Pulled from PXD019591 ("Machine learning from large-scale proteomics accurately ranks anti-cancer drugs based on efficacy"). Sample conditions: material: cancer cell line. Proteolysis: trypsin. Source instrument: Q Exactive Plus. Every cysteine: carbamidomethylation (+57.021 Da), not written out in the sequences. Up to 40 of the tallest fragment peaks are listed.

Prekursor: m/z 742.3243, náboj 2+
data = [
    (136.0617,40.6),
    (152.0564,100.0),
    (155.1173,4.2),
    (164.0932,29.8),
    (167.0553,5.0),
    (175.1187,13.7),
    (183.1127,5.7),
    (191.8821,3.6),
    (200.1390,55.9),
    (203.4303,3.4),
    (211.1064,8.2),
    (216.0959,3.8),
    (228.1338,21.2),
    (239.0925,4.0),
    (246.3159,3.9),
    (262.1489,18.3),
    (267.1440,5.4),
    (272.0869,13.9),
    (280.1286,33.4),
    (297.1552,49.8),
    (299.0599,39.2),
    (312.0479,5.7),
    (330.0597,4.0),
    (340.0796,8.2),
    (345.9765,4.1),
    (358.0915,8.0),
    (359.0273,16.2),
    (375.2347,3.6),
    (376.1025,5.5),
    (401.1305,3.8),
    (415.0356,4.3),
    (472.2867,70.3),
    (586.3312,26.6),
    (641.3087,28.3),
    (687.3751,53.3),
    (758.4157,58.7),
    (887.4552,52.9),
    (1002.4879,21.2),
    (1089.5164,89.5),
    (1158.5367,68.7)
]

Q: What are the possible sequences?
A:
1. NLS(ph)SDEATNPISR - almost certain, 99%

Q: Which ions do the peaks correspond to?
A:
y1	175.1187
a2	200.1390
b2-NH3	211.1064
int(TN)	216.0959
b2	228.1338
y2	262.1489
b3-H3PO4	297.1552
y3	375.2347
y4	472.2867
y5	586.3312
y6	687.3751
y7	758.4157
y8	887.4552
y9	1002.4879
y10	1089.5164
y11-H3PO4	1158.5367

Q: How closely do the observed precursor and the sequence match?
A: Theoretical m/z 742.3249; mass error -0.8 ppm.

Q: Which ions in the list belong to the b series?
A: b2.

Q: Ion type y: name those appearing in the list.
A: y1, y2, y3, y4, y5, y6, y7, y8, y9 and y10.

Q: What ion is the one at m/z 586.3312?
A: You are looking at y5 at m/z 586.3312, which corresponds to the last 5 residues (NPISR), charge 1+.